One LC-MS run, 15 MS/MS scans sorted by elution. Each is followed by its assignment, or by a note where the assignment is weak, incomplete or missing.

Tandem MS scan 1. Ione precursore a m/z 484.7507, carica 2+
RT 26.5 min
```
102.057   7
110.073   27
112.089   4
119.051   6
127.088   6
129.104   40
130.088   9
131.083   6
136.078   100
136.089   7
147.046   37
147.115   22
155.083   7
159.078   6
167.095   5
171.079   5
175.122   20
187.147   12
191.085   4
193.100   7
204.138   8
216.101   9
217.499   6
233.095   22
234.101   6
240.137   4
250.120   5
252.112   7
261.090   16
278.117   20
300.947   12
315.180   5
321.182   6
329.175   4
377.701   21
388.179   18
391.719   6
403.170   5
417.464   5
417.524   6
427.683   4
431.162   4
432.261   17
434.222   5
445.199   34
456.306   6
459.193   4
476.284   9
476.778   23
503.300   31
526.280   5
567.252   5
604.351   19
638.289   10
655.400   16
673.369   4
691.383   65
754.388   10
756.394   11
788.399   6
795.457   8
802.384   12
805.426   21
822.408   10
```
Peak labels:
  112.089 immonium R-NH3
  136.078 immonium Y
  175.122 y(1)+
  216.101 int(AGS)
  250.120 a(2)+
  261.090 b(2)-NH3+
  278.117 b(2)+
  432.261 y(4)+
  503.300 y(5)+
  604.351 y(6)+
  673.369 y(7)-H2O+
  691.383 y(7)+
  788.399 y(8)-NH3+
  805.426 y(8)+
Plausible peptides:
1. YNSTAGSIR 0.99
PTMs: none | Explained intensity: 39% | Protein: Sugar-binding domain-containing protein (KII88_05225, A0AB35FZ24) | Organism: Leuconostoc gelidum

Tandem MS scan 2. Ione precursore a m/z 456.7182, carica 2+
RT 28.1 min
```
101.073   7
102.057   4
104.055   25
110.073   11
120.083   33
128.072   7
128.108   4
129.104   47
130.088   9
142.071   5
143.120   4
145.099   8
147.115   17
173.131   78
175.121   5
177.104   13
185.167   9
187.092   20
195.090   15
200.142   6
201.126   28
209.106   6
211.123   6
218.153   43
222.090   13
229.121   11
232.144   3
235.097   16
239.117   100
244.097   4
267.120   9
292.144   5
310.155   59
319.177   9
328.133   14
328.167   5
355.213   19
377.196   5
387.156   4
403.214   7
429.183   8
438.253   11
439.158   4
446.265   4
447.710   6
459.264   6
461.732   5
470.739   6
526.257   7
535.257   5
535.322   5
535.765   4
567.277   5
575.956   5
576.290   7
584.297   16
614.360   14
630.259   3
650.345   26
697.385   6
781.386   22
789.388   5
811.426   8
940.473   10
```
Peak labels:
  104.055 immonium M
  130.088 y(1)-NH3+
  147.115 y(1)+
  235.097 a(2)+
  447.710 precursor-H2O++
  650.345 y(6)+
  781.386 y(7)+
Plausible peptides:
1. MMDSTTVK 0.90
PTMs: none | Explained intensity: 14% | Protein: Large ribosomal subunit protein bL35 (rpmI, A0AB35FYE1) | Organism: Leuconostoc gelidum

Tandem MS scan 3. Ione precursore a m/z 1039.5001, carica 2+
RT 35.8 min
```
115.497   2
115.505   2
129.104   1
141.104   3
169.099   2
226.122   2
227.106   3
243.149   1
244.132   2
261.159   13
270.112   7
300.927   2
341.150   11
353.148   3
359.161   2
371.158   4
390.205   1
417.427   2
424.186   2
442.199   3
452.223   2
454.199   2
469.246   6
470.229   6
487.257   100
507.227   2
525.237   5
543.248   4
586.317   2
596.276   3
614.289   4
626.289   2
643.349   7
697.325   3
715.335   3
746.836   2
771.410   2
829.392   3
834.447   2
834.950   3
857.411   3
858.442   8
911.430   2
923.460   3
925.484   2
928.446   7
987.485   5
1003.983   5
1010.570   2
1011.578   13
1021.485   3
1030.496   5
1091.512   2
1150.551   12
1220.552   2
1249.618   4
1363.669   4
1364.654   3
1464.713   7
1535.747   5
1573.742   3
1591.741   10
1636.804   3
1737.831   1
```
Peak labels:
  129.104 y(1)-H2O+
  141.104 a(2)+
  169.099 b(2)+
  226.122 b(3)+
  227.106 int(PE)
  243.149 y(2)-H2O+
  244.132 y(2)-NH3+
  261.159 y(2)+
  270.112 int(PGD)
  341.150 b(4)+
  371.158 int(PGDT)
  390.205 y(3)+
  424.186 b(5)-H2O+
  442.199 b(5)+
  469.246 y(4)-H2O+
  470.229 y(4)-NH3+
  487.257 y(4)+
  525.237 b(6)-H2O+
  543.248 b(6)+
  596.276 b(7)-H2O+
  614.289 b(7)+
  643.349 y(6)+
  697.325 b(8)-H2O+
  715.335 b(8)+
  771.410 y(7)+
  858.442 y(8)+
  911.430 b(10)-NH3+
  928.446 b(10)+
  987.485 y(9)+
  1003.983 y(19)++
  1030.496 precursor-H2O++
  1091.512 b(11)+
  1150.551 y(10)+
  1220.552 b(12)+
  1249.618 y(11)+
  1363.669 y(12)+
  1464.713 y(13)+
  1535.747 y(14)+
  1573.742 b(16)-H2O+
  1591.741 b(16)+
  1636.804 y(15)+
Plausible peptides:
1. APGDTTATNVYESQGVPENK 0.99
PTMs: none | Explained intensity: 82%

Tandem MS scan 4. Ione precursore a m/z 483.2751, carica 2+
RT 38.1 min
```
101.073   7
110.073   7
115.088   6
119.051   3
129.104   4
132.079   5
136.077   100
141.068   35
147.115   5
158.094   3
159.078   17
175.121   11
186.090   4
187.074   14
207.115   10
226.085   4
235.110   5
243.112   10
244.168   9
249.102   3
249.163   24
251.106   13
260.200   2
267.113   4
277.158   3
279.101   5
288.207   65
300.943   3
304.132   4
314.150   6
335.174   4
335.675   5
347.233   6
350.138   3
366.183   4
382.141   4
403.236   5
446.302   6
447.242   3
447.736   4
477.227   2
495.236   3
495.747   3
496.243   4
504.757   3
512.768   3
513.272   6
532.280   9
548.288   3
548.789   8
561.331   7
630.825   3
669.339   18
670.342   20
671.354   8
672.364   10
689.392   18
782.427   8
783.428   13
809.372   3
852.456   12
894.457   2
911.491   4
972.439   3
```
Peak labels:
  101.073 immonium Q
  129.104 y(1)-H2O+
  136.077 immonium Y
  147.115 y(1)+
  249.163 a(2)+
  260.200 y(2)+
  277.158 b(2)+
  347.233 y(3)+
  446.302 y(4)+
  561.331 y(5)+
  672.364 y(6)-NH3+
  689.392 y(6)+
  852.456 y(7)+
Plausible peptides:
1. LYQDVSLK 0.99
PTMs: none | Explained intensity: 34%
Probable second peptide in the scan: ADYANQLHEDLR (3+), giving y(1)+ 175.121, b(2)+ 187.074, y(2)+ 288.207, b(3)+ 350.138, y(3)+ 403.236, y(4)+ 532.280, y(5)+ 669.339, y(6)+ 782.427

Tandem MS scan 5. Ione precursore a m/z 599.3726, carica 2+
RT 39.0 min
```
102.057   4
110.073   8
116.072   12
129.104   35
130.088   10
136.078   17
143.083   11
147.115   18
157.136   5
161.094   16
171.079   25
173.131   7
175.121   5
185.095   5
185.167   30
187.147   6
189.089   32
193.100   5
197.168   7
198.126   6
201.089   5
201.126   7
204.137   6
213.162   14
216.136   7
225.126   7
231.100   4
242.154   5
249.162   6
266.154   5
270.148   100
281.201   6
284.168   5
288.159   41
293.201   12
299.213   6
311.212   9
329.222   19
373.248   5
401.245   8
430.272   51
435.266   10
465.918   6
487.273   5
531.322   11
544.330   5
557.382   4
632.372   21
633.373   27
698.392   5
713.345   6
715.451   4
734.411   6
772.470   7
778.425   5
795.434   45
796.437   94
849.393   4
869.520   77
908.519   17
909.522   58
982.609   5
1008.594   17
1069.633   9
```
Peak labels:
  129.104 y(1)-H2O+
  130.088 y(1)-NH3+
  147.115 y(1)+
  198.126 b(2)-H2O+
  216.136 b(2)+
  311.212 b(3)-H2O+
  329.222 b(3)+
  430.272 y(4)-H2O+
  435.266 y(9)++
  715.451 y(7)+
  772.470 y(8)+
  869.520 y(9)+
  982.609 y(10)+
  1069.633 y(11)+
Plausible peptides:
1. KSIPGPLGSTIK 0.90
PTMs: none | Explained intensity: 26% | Protein: Glutathione peroxidase (C122C_1780, A0A9Q3SZB2) | Organism: Leuconostoc gasicomitatum
Probable second peptide in the scan: STVIYTTPSVK (2+), giving b(2)+ 189.089, b(3)+ 288.159, b(4)+ 401.245, y(5)+ 531.322, y(6)+ 632.372, y(7)+ 795.434, y(8)+ 908.519

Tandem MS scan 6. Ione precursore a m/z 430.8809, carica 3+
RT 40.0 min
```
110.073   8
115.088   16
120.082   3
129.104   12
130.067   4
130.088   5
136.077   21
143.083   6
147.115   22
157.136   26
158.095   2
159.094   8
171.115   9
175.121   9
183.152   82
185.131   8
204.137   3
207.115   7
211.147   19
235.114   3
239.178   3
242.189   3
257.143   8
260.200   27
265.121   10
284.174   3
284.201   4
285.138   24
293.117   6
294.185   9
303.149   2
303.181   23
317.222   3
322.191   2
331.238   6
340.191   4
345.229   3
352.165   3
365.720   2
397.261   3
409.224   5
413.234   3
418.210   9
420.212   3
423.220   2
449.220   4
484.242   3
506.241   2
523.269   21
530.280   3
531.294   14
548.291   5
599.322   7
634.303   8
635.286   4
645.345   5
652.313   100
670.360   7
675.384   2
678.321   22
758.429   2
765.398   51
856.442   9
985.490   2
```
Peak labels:
  110.073 immonium H
  115.088 a(2)+
  129.104 y(1)-H2O+
  130.088 y(1)-NH3+
  136.077 immonium Y
  143.083 b(2)+
  147.115 y(1)+
  159.094 immonium W
  284.174 y(2)+
  397.261 y(3)+
  420.212 y(7)-NH3++
  484.242 y(8)-H2O++
  599.322 y(5)+
  670.360 y(6)+
  856.442 y(7)+
  985.490 y(8)+
Plausible peptides:
1. AAYEWASDLHK 0.99
PTMs: none | Explained intensity: 19%

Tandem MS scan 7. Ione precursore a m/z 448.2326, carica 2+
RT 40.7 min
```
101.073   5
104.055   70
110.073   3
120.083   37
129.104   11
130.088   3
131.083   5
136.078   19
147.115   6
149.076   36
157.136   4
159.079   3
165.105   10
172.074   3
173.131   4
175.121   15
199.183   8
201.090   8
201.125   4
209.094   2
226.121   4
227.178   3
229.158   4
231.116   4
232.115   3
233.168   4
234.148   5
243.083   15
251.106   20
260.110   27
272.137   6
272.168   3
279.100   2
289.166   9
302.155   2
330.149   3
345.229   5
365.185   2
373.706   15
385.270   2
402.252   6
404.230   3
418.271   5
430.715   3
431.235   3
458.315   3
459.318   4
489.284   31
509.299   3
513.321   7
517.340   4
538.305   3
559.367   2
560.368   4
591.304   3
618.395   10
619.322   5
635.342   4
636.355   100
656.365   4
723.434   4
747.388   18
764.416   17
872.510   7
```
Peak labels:
  101.073 immonium Q
  104.055 immonium M
  120.083 immonium F
  173.131 int(SI-CO)
  175.121 y(1)+
  201.125 int(SI)
  232.115 a(2)+
  243.083 b(2)-NH3+
  260.110 b(2)+
  272.137 y(2)-NH3+
  289.166 y(2)+
  373.706 y(6)-H2O++
  402.252 y(3)+
  489.284 y(4)+
  636.355 y(5)+
  747.388 y(6)-NH3+
  764.416 y(6)+
Plausible peptides:
1. MQFSINR 0.99
PTMs: none | Explained intensity: 59%

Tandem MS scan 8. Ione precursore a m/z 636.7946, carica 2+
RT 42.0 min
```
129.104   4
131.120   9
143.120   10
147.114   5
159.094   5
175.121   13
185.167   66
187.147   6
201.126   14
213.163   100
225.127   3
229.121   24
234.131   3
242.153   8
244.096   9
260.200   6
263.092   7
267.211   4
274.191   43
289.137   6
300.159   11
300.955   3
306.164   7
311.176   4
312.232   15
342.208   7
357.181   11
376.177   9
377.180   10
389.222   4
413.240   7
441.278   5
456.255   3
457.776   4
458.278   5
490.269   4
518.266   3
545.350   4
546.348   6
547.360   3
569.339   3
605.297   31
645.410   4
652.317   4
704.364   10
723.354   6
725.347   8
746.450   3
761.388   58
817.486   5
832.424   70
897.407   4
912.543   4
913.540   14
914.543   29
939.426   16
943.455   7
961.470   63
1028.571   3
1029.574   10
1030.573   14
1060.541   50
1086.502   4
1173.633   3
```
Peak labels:
  159.094 immonium W
  175.121 y(1)+
  306.164 a(2)+
  652.317 y(5)+
  723.354 y(6)+
  939.426 y(8)+
  1086.502 y(9)+
Plausible peptides:
1. WFSEAYANER 0.90
PTMs: none | Explained intensity: 6%
Probable second peptide in the scan: VLVEAGVSEDVR (2+), giving b(2)+ 213.163, y(2)+ 274.191, b(3)+ 312.232, y(3)+ 389.222, b(4)+ 441.278, y(4)+ 518.266, b(6)+ 569.339, y(5)+ 605.297, y(6)+ 704.364, y(7)+ 761.388, y(8)+ 832.424, y(9)+ 961.470, y(10)+ 1060.541, y(11)+ 1173.633

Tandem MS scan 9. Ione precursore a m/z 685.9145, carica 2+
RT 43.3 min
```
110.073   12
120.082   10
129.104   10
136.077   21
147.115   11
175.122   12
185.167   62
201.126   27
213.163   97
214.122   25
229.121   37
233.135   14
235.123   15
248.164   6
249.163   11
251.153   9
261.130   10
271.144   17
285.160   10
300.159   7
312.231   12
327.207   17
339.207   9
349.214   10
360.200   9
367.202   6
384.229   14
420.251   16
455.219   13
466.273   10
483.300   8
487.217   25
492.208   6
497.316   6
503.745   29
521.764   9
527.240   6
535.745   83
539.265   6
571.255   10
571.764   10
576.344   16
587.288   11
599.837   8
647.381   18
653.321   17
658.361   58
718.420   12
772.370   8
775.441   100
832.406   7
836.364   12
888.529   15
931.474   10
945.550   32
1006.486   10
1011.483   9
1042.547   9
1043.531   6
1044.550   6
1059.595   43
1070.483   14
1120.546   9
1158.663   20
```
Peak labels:
  129.104 y(1)-H2O+
  147.115 y(1)+
  185.167 a(2)+
  213.163 b(2)+
  214.122 int(VN)
  248.164 y(2)+
  271.144 int(VNG)
  285.160 int(NGI)
  312.231 b(3)+
  327.207 int(LVN)
  349.214 y(3)+
  384.229 int(LVNG)
  420.251 y(4)+
  466.273 b(5)-NH3+
  483.300 b(5)+
  576.344 y(6)+
  647.381 y(7)+
  718.420 y(8)+
  775.441 y(9)+
  888.529 y(10)+
  945.550 y(11)+
  1059.595 y(12)+
  1158.663 y(13)+
Plausible peptides:
1. VLVNGIGAAGVATTK 0.99
PTMs: none | Explained intensity: 49%

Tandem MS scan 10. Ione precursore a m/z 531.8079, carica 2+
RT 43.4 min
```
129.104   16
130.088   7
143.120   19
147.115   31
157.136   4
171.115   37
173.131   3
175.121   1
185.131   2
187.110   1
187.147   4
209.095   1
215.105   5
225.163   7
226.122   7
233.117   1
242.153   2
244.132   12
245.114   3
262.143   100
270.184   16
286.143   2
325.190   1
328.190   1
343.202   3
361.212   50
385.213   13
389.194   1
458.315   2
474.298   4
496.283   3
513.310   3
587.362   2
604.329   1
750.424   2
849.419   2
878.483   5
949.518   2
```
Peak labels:
  157.136 a(2)+
  175.121 y(1)+
  185.131 b(2)+
  242.153 b(3)+
  458.315 y(4)+
  587.362 y(5)+
  750.424 y(6)+
  878.483 y(8)+
  949.518 y(9)+
Plausible peptides:
1. LAGAYEVALR 0.90
PTMs: none | Explained intensity: 6%

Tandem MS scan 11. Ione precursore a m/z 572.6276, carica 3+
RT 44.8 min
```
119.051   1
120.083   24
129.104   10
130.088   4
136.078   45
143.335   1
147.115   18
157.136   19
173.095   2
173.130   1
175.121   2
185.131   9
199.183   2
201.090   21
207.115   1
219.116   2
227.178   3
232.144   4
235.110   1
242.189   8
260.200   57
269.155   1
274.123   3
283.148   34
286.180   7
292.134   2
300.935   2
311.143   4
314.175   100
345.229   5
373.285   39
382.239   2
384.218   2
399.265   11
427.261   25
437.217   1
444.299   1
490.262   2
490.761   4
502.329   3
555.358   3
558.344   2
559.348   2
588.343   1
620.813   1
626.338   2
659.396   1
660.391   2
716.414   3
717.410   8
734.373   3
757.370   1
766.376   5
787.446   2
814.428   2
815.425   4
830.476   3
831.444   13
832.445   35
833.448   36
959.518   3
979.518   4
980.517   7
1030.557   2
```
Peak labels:
  120.083 immonium F
  130.088 y(1)-NH3+
  147.115 y(1)+
  157.136 a(2)+
  185.131 b(2)+
  620.813 y(10)++
  757.370 y(13)-H2O++
  766.376 y(13)++
Plausible peptides:
1. ALGSFLNSDKFNQM(+15.99)K 0.60

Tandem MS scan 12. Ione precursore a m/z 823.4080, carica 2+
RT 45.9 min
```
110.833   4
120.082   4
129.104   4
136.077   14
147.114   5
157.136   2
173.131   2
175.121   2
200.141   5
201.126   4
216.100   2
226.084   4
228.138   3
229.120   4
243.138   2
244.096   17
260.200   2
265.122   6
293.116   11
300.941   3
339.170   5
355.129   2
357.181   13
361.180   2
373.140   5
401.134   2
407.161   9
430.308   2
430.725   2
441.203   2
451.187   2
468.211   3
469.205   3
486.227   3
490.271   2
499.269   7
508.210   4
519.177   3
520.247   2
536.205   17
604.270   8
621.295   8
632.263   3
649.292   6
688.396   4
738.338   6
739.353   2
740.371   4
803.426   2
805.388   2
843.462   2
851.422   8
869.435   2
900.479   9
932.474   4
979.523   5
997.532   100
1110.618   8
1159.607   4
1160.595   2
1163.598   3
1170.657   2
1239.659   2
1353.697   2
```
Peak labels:
  129.104 y(1)-H2O+
  136.077 immonium Y
  147.114 y(1)+
  216.100 int(EN-CO)
  226.084 int(EN-H2O)
  243.138 int(EL)
  244.096 int(EN)
  260.200 y(2)+
  265.122 a(2)+
  293.116 b(2)+
  339.170 int(NEL-H2O)
  355.129 int(ENE-H2O)
  357.181 int(NEL)
  373.140 int(ENE)
  407.161 b(3)+
  430.308 y(4)+
  486.227 int(ENEL)
  499.269 y(9)++
  508.210 a(4)+
  519.177 b(4)-NH3+
  536.205 b(4)+
  621.295 a(5)+
  632.263 b(5)-NH3+
  649.292 b(5)+
  688.396 y(6)+
  803.426 y(7)+
  900.479 y(8)+
  979.523 y(9)-H2O+
  997.532 y(9)+
  1110.618 y(10)+
  1239.659 y(11)+
  1353.697 y(12)+
Plausible peptides:
1. YENELPPDEEGLIK 0.90
PTMs: none | Explained intensity: 73%

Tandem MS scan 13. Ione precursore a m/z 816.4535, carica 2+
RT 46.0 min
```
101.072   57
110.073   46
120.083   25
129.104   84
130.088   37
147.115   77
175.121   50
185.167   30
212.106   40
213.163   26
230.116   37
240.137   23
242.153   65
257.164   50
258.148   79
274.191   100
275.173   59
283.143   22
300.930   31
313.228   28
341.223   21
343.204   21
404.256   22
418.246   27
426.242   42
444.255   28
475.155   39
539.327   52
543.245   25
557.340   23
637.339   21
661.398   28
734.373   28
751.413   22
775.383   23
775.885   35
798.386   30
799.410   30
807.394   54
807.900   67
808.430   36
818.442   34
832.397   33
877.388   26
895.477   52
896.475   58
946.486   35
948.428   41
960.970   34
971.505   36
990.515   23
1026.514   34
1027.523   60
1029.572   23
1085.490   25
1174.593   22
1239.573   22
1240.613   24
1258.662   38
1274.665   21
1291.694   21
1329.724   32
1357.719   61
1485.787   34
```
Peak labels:
  101.072 a(2)+
  120.083 immonium F
  129.104 y(1)-H2O+
  130.088 y(1)-NH3+
  147.115 y(1)+
  242.153 b(3)+
  257.164 y(2)-H2O+
  258.148 y(2)-NH3+
  275.173 y(2)+
  313.228 a(4)+
  341.223 b(4)+
  444.255 y(4)-NH3+
  637.339 y(11)-H2O++
  661.398 y(6)+
  971.505 b(9)+
  1029.572 y(9)+
  1258.662 b(12)+
  1274.665 y(11)-NH3+
  1291.694 y(11)+
  1329.724 a(13)+
  1357.719 b(13)+
  1485.787 b(14)+
Plausible peptides:
1. AGLVFDRPDLSSVQK 0.99
PTMs: none | Explained intensity: 38%

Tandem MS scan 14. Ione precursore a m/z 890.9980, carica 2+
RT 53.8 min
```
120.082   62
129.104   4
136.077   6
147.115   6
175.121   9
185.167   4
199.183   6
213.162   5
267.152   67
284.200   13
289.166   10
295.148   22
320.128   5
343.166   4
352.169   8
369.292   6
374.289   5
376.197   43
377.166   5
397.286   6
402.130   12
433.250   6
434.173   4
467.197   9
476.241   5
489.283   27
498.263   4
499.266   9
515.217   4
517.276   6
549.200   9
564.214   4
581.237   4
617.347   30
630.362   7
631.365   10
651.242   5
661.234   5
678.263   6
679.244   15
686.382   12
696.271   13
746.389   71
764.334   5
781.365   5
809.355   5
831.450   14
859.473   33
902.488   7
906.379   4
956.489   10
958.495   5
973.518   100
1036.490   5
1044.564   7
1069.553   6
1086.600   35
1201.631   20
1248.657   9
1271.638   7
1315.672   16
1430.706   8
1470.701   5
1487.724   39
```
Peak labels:
  129.104 y(1)-H2O+
  147.115 y(1)+
  199.183 a(2)+
  284.200 b(3)+
  369.292 a(4)+
  397.286 b(4)+
  476.241 y(4)+
  686.382 y(6)+
  958.495 y(9)+
  1271.638 y(12)+
Plausible peptides:
1. LIGLLNAQNSAPIVDDK 0.90
PTMs: none | Explained intensity: 8% | Protein: Histidine--tRNA ligase (hisS, A0A9Q3XUP9) | Organism: Leuconostoc gasicomitatum
Probable second peptide in the scan: FFGDNDINIEQLSNR (2+), giving y(1)+ 175.121, y(2)+ 289.166, b(2)+ 295.148, b(3)+ 352.169, y(3)+ 376.197, b(4)+ 467.197, y(4)+ 489.283, y(5)+ 617.347, b(6)+ 696.271, y(6)+ 746.389, b(7)+ 809.355, y(7)+ 859.473, y(8)+ 973.518, b(9)+ 1036.490, y(9)+ 1086.600, y(10)+ 1201.631, y(11)+ 1315.672, y(12)+ 1430.706, y(13)+ 1487.724

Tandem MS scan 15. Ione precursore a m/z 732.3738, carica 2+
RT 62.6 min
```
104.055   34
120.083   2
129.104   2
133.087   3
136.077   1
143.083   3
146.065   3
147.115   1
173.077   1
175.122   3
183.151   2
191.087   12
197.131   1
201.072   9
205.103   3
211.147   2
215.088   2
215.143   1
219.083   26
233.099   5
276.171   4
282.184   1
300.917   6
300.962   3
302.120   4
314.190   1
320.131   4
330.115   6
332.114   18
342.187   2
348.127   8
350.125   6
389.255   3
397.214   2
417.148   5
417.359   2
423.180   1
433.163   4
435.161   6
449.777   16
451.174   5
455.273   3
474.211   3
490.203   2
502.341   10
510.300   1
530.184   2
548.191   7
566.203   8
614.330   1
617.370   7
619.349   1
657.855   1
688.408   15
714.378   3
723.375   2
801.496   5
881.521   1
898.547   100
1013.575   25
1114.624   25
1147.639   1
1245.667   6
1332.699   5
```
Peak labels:
  104.055 immonium M
  175.122 y(1)+
  183.151 int(PI-CO)
  191.087 a(2)+
  197.131 int(LT-H2O)
  201.072 b(2)-H2O+
  205.103 int(MT-CO)
  211.147 int(PI)
  215.088 int(MT-H2O)
  215.143 int(LT)
  219.083 b(2)+
  233.099 int(MT)
  276.171 y(2)+
  282.184 int(PIA)
  302.120 int(SMT-H2O)
  320.131 int(SMT)
  330.115 int(MTD-H2O)
  332.114 b(3)-H2O+
  348.127 int(MTD)
  350.125 b(3)+
  389.255 y(3)+
  397.214 int(DPIA)
  423.180 a(4)+
  433.163 b(4)-H2O+
  435.161 int(SMTD)
  449.777 y(8)++
  451.174 b(4)+
  502.341 y(4)+
  510.300 int(PIADL)
  548.191 b(5)-H2O+
  566.203 b(5)+
  614.330 y(11)-H2O++
  617.370 y(5)+
  688.408 y(6)+
  723.375 precursor-H2O++
  801.496 y(7)+
  881.521 y(8)-NH3+
  898.547 y(8)+
  1013.575 y(9)+
  1114.624 y(10)+
  1245.667 y(11)+
  1332.699 y(12)+
Plausible peptides:
1. MSMTDPIADLLTR 0.99
PTMs: none | Explained intensity: 89%

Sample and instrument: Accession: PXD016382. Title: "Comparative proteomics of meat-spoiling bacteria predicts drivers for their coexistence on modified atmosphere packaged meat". Recorded for this sample: material: bacterial cells; medium: meat simulation medium; time: exponential growth phase. The digestion used trypsin. Spectra from Q Exactive HF-X, fragmentation method HCD.